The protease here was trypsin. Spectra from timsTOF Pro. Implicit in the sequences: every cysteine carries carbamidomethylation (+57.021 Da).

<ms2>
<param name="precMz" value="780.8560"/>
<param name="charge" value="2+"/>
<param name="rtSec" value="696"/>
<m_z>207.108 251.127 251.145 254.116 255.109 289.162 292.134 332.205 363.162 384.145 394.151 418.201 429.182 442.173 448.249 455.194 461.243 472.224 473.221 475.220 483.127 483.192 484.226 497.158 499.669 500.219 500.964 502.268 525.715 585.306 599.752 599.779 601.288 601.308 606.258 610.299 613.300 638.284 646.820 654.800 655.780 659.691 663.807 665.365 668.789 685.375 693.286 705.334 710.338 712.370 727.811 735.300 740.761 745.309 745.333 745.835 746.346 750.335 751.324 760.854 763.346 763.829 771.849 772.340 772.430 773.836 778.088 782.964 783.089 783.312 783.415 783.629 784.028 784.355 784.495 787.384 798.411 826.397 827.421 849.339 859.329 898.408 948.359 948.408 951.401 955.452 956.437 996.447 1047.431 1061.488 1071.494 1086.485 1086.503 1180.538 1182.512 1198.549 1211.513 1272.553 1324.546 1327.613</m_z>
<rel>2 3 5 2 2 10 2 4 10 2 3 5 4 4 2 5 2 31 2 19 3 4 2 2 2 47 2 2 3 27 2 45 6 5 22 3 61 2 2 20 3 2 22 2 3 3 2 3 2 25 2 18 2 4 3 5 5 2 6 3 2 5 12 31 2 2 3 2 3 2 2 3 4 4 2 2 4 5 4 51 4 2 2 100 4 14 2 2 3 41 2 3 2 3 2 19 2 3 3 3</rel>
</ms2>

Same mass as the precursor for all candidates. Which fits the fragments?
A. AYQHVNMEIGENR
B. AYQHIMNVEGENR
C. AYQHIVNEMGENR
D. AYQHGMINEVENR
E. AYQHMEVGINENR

The answer is C, AYQHIVNEMGENR.

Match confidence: 0.99
Peak identities: 207.108 is a2, 251.145 is internal HI, 289.162 is y2, 363.162 is b3, 418.201 is y3, 429.182 is internal YQH, 472.224 is a4, 475.220 is y4, 483.192 is b4-NH3, 500.219 is b4, 585.306 is a5, 599.779 is y10++, 606.258 is y5, 613.300 is b5, 654.800 is y11-H2O++, 663.807 is y11++, 712.370 is b6, 735.300 is y6, 745.333 is y12++, 745.835 is y12++ iso1, 771.849 is precursor-H2O++, 772.340 is precursor-NH3++, 849.339 is y7, 948.408 is y8, 955.452 is b8, 1061.488 is y9, 1086.485 is b9, 1180.538 is y10-H2O, 1198.549 is y10, 1272.553 is b11